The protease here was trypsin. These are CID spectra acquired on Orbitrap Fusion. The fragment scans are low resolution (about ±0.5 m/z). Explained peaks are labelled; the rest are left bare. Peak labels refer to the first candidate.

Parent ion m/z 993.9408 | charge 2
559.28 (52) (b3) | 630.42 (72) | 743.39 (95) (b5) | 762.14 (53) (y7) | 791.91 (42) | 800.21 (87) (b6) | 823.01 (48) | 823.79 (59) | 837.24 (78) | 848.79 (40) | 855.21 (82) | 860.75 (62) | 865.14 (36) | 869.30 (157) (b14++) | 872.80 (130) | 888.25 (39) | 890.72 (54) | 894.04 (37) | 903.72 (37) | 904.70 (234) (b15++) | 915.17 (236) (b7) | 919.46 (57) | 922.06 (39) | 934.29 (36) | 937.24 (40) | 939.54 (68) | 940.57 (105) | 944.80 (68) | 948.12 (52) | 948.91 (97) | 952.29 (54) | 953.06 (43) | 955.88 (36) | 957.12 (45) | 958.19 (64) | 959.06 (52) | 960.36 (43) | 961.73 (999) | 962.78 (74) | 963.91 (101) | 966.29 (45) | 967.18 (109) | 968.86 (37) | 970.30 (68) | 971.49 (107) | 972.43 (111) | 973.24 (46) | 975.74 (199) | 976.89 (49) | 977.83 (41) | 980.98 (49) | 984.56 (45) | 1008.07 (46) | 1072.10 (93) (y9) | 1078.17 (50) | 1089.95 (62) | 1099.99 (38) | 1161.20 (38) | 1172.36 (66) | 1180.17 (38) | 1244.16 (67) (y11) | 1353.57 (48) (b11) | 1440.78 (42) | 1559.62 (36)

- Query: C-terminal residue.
  Cysteine, symbol C.

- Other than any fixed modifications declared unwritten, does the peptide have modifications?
  Yep: a TMT 6/10/11-plex tag on the N-terminus, oxidation on M9, carbamidomethylation on C13 and carbamidomethylation on C16.

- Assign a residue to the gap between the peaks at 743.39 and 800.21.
  Gap of 56.82 observed, consistent with residue mass 57.02 for glycine (G).

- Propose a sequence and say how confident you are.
  (+229.16)-VVMALGDYM(+15.99)GASC(+57.02)HAC(+57.02) [confident, 99%]

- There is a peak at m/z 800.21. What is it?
  That's b6 at m/z 800.21, in other words the first 6 residues (VVMALG), charge 1+.